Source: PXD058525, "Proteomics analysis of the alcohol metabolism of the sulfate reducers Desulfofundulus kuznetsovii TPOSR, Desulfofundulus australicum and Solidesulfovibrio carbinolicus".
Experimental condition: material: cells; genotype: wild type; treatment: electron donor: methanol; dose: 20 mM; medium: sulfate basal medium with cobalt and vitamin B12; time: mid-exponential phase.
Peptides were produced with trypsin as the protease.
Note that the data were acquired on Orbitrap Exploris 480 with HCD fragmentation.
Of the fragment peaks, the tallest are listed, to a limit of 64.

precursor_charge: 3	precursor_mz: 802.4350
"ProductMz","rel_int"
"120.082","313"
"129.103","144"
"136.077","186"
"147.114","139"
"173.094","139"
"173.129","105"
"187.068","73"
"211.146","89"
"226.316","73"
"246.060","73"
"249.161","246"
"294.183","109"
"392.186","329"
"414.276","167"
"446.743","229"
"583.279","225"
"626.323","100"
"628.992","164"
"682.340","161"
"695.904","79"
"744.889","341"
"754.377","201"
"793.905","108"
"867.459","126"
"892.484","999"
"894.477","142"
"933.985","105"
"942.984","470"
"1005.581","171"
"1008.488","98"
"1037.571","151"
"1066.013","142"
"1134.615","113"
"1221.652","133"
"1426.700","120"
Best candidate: TAADGPLAGILGFSELPLVSSDFK
Reliability: high
Modified residues: none | Elemental formula: C110H173N25O35 | Calculated monoisotopic mass: 2404.2526 Da | Intensity explained: 59% | Cleavages seen: 13 of 23 | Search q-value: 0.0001 | Measured neutral mass: 2404.283 Da | Order not fixed by the main ion series: T1-A2, A3-L7, A8-G9, L11-G12, P17-L18, S20-D22
Fragment matches: 147.11 -> y1 | 294.18 -> y2 | 583.28 -> y5 | 682.34 -> y6 | 892.48 -> y8 | 446.74 -> y8++ | 1005.58 -> y9 | 1134.62 -> y10 | 1221.65 -> y11 | 173.09 -> b2 | 626.32 -> b7 | 754.38 -> b9 | 867.46 -> b10 | 1037.57 -> b12 | 129.10 -> y1-H2O | 392.19 -> y3-NH3 | 211.15 -> internal-PL | 120.08 -> imm F